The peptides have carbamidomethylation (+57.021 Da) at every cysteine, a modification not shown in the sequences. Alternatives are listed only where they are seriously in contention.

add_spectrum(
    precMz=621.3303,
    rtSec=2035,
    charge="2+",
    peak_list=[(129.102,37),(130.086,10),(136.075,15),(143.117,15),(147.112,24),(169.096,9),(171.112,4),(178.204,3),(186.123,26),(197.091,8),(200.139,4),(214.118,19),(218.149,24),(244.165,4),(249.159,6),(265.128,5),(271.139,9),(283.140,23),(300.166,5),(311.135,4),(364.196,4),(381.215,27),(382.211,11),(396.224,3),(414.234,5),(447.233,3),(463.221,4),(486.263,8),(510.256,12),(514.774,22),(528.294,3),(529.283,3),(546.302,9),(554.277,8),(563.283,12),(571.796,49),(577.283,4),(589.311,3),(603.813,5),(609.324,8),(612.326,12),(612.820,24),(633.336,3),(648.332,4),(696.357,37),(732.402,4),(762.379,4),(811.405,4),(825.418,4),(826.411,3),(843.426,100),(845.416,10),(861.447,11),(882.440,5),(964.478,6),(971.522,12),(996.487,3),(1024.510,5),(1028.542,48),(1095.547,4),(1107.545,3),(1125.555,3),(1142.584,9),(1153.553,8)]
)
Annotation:
y1 +K 147.11
y2 +A 218.15
y3 +Y 381.22
y4 +E 510.26
y5 +V 609.32
y6 +S 696.36
y7 +F 843.43
y8 +K 971.52
y8^2+ 486.26
y9 +G 1028.54
y9^2+ 514.77
y10 +N 1142.58
y10^2+ 571.80
b2 +VN 214.12
b3 +G 271.14
b5 +KF 546.30
b6 +S 633.34
b7 +V 732.40
b8 +E 861.45
b9 +Y 1024.51
b10 +A 1095.55
y1-H2O 129.10
y1-NH3 130.09
y2-H2O 200.14
y7-H2O 825.42
y10-NH3 1125.56
y10-NH3^2+ 563.28
b2-NH3 197.09
b4-NH3 382.21
b5-H2O 528.29
a2 186.12
precursor-H2O^2+ 612.33
precursor-NH3^2+ 612.82
internal NGK 300.17
internal NGKF 447.23
internal FSVE 463.22
imm(Y) 136.08
Likeliest peptide: VNGKFSVEYAK (99%)
Modifications: none
Formula: C57H88N14O17
Calculated monoisotopic mass: 1240.6452 Da
Explained intensity: 80%
Observed mass: 1240.646 Da
Order not fixed by the main ion series: none

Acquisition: The sample was sourced from Macaca mulatta. Sample conditions: material: depleted plasma; health: cortical injury of primary motor cortex; time: 14 days after injury (before second infusion). Proteins were proteolysed with trypsin. Setup: Orbitrap Fusion Lumos, HCD.